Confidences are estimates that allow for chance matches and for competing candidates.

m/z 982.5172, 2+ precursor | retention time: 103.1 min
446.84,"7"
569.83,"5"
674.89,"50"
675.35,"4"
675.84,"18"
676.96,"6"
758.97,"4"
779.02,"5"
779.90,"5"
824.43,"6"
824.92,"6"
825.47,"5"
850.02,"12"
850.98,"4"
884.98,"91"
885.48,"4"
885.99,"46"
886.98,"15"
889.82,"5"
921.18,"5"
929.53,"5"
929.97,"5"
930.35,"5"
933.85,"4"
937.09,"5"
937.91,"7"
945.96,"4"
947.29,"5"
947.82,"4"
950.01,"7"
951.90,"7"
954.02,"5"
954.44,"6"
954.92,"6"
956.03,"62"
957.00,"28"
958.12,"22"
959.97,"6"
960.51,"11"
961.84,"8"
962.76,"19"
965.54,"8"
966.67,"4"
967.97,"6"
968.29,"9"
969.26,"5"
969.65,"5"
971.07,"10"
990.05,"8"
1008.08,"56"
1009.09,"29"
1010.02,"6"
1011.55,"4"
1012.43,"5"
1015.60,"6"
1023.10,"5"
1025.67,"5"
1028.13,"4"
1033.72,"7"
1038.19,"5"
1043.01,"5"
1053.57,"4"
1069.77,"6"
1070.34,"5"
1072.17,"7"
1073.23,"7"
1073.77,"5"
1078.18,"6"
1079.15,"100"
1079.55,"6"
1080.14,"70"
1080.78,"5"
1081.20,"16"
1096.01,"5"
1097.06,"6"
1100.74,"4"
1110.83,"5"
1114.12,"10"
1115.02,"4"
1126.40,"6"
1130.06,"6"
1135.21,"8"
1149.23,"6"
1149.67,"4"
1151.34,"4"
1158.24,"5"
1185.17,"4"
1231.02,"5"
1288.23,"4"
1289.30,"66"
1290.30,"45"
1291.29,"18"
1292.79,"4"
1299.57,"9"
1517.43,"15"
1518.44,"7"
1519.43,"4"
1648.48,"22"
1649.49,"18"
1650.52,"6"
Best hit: [+229.1629]-SYWLASAAPLPMMPLS
Posterior probability: 0.90
PTMs: a TMT 6/10/11-plex tag on the N-terminus; Chemical formula: C89[13C]4H143N18[15N]O23S2; Theoretical neutral mass: 1963.0150 Da; Bonds covered: 8 of 15; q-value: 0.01; Source protein: Collagen alpha-4(IV) chain (COL4A4, P53420); Position in protein: 1540-1555; Order not shown by the fragments: S1-L4, P9-L10, P11-M12, P14-S16
Interpreted peaks: 446.84: y4 | 674.89: y6 +PM | 884.98: y8 +PL | 956.03: y9 +A | 1114.12: y11 +SA | 1185.17: y12 +A | 779.02: b4 | 850.02: b5 +A | 937.09: b6 +S | 1008.08: b7 +A | 1079.15: b8 +A | 1289.30: b10 +PL | 1517.43: b12 +PM | 1648.48: b13 +M | 990.05: b7-H2O | 1158.24: b9-H2O | 850.98: b5 isotope | 957.00: y9 isotope | 1115.02: y11 isotope | 1290.30: b10 isotope | 1518.44: b12 isotope | 1649.49: b13 isotope

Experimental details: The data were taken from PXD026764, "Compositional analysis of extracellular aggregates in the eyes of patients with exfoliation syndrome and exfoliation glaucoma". Sampled organism(s): Homo sapiens. Experimental condition: material: lens capsule; fraction: 40% acetonitrile elution step. Digest: trypsin. Fragmentation by CID; spectra measured on Orbitrap Fusion. The fragment scans are low resolution (about ±0.5 m/z).